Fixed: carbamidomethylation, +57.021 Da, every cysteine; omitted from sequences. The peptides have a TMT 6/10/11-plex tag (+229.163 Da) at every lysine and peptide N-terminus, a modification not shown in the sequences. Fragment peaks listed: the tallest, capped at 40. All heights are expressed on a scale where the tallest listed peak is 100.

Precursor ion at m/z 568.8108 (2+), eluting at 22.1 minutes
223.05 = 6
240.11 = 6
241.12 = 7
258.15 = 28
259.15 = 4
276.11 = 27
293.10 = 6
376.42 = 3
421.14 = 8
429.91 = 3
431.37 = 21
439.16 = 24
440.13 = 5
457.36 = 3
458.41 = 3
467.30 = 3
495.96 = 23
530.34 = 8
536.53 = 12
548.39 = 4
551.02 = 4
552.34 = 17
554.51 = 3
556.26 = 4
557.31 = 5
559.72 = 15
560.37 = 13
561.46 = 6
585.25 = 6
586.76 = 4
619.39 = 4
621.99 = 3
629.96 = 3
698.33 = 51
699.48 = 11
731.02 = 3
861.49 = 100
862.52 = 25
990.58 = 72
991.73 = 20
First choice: INQLYEQ (0.99)
Mods: only the fixed ones
Mass error: -0.5 ppm
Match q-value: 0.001
Measured neutral mass: 1135.607 Da
Peptide ends: one end was not made by the enzyme
Peak labels: y2 (276.11), y3 (439.16), y4 (552.34), b2 (457.36), b3 (585.25), b4 (698.33), b5 (861.49), b6 (990.58), y2-H2O (258.15), y3-H2O (421.14), a3 (557.31), prec-H2O(2+) (559.72), y3 M+1 (440.13), b4 M+1 (699.48), b5 M+1 (862.52), b6 M+1 (991.73)

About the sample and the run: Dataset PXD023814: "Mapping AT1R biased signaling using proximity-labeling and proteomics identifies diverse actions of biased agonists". Material from Homo sapiens was analysed. Conditions of this sample: material: cells (streptavidin-enriched proximity-labeled proteins); genotype: doxycycline-inducible AT1R-APEX overexpression; extract: biotin-streptavidin enrichment; method: TMT multiplexed labeling, Orbitrap. Peptides were generated by digestion with trypsin. The technique used to fragment the peptides was CID. The fragment scans are low resolution (about ±0.5 m/z).